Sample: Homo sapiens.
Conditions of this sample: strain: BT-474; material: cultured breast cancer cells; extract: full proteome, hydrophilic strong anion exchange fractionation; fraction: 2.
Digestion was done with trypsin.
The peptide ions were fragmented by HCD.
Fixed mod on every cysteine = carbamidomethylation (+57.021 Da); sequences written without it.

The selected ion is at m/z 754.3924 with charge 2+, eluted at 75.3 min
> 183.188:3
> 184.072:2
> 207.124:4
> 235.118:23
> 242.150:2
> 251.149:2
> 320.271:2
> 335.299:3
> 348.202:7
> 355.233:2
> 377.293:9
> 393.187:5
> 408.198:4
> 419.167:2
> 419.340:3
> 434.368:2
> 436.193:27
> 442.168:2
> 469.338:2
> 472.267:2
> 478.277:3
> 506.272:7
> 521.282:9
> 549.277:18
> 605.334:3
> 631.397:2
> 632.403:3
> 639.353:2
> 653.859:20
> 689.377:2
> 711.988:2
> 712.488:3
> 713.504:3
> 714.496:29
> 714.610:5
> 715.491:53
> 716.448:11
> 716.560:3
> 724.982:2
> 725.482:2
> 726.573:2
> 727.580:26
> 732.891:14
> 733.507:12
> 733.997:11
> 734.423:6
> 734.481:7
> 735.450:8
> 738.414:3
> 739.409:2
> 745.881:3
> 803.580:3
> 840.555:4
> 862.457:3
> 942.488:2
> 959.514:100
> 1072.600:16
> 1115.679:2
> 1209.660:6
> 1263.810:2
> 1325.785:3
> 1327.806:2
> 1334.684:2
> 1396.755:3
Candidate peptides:
1. [Carbamyl]-SAPHLPGLMCLLR [99%]
Calculated monoisotopic mass: 1506.7799 Da
Error: -6.4 ppm
Matched intensity: 42%
Protein match: Proline-, glutamic acid- and leucine-rich protein 1 (PELP1, Q8IZL8)
Location: 62-74
Observed mass: 1506.770 Da
Order not shown by the fragments: G7-R13
Ion assignments: 862.457 y7 | 959.514 y8 | 1072.600 y9 | 1209.660 y10 | 605.334 y10(2+) | 653.859 y11(2+) | 689.377 y12(2+) | 436.193 b4 | 549.277 b5 | 942.488 y8-17 | 184.072 b2-18 | 408.198 a4 | 521.282 a5 | 745.881 precursor-17(2+) | 348.202 int(PHL)